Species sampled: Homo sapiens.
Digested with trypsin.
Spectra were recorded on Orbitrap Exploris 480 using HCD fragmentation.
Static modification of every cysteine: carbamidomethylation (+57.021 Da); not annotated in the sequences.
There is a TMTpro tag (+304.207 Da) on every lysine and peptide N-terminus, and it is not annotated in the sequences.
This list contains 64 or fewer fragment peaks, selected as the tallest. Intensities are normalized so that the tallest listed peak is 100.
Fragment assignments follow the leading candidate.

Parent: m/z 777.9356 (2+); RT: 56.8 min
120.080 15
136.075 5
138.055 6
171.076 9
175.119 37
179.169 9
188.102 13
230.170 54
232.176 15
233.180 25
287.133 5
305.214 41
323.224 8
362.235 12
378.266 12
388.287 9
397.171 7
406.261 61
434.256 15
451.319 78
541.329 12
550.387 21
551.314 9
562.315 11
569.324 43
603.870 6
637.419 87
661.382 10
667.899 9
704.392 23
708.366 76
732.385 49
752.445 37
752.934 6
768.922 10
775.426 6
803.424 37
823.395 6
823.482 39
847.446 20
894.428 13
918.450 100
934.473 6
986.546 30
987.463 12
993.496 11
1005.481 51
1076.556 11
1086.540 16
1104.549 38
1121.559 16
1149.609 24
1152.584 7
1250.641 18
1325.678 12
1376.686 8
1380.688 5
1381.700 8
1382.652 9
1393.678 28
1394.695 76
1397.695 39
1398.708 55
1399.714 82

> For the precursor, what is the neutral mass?
It is 1553.857 Da, since (m/z − 1.00728) × 2 gives that value.

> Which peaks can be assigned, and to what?
mz,ion
136.08,imm(Y)
305.21,whole tag
378.27,a1
406.26,b1
451.32,y1
541.33,a2
550.39,y2
551.31,b2-H2O
569.32,b2
637.42,y3
704.39,a3
732.39,b3
752.45,y4
768.92,p-H2O++
775.43,a4
803.42,b4
823.48,y5
918.45,b5
986.55,y6
987.46,b6-H2O
1005.48,b6
1076.56,a7
1086.54,b7-H2O
1104.55,b7
1149.61,y7

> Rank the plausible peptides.
TYYADSVK (0.99)

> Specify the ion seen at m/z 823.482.
m/z 823.482, ion y5, the last 5 residues (ADSVK), charge 1+.

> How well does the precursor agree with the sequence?
The error is -1.3 ppm, given a calculated m/z of 777.9366.

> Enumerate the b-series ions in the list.
b1, b2, b3, b4, b5, b6 and b7.

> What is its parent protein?
Immunoglobulin heavy variable 3-64D (IGHV3-64D, A0A0J9YX35), residues 77 to 84 (not unique: other genes encoding it, 7).